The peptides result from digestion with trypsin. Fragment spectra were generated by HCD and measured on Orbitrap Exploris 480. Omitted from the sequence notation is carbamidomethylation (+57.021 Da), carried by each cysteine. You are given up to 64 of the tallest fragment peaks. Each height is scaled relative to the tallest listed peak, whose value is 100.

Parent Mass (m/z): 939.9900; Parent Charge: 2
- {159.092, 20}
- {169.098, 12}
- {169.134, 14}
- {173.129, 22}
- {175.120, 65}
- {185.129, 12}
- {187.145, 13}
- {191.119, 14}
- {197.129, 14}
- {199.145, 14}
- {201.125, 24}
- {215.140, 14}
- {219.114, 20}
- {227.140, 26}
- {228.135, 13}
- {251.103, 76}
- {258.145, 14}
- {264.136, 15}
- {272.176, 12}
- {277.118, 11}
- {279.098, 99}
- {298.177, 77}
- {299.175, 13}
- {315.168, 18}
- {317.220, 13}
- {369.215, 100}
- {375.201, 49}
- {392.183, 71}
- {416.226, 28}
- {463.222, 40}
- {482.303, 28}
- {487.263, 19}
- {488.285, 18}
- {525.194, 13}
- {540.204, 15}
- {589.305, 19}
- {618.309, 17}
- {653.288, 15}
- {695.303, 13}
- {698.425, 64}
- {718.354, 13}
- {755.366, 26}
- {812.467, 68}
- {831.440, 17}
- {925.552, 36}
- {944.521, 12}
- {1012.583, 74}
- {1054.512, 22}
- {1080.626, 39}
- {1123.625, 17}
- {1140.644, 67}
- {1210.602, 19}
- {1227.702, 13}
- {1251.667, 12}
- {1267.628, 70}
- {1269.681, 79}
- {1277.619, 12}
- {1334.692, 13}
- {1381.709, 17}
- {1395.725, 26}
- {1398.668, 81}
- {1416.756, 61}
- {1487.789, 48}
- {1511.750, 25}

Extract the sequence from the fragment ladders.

The neutral mass of the precursor (m/z 939.9900, 2+) is 1877.965 Da.

y series | from C-terminus | start H2O + H+ (19.018):
y1 175.120: +156.102 = R
y3 375.201: +200.081 = maybe A + E; order not shown
y4 488.285: +113.084 = L/I
y6 698.425: +210.140 = maybe L/I + P; order not shown
y7 812.467: +114.042 = N
y8 925.552: +113.085 = L/I
y9 1012.583: +87.031 = S
y10 1140.644: +128.061 = Q
y11 1269.681: +129.037 = E
y12 1416.756: +147.075 = F
y13 1487.789: +71.033 = A
From the final y ion to the full peptide (MH+): 391.18 = residues not identified by this step

b series read N-terminus first; origin at a proton (1.007):
b2 279.098: +278.091 = maybe D + Y, or F + M, or M + M(+15.99); order not shown
b3 392.183: +113.085 = L/I
b4 463.222: +71.039 = A

Reading, N- to C-terminus: <278.091>LAFEQSLN<210.140>L<200.081>R (unresolved stretches are given as masses). L stands for leucine or isoleucine, which have the same mass.

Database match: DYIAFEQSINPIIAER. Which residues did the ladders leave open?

278.091: DY, 278.090 by calculation
210.140: PI, 210.137 by calculation
200.081: AE, 200.080 by calculation
Total: 1877.952 Da calculated, 1877.965 Da from the precursor.

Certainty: probable, 90%
Fragment annotation:
173.129 SI-CO internal
175.120 y1+
185.129 IA internal
191.119 AF-CO internal
201.125 SI internal
219.114 AF internal
228.135 IN internal
251.103 a2+
277.118 FE internal
279.098 b2+
315.168 SIN internal
375.201 y3+
392.183 b3+
463.222 b4+
488.285 y4+
698.425 y6+
812.467 y7+
925.552 y8+
1012.583 y9+
1123.625 y10-NH3+
1140.644 y10+
1251.667 y11-H2O+
1269.681 y11+
1416.756 y12+
1487.789 y13+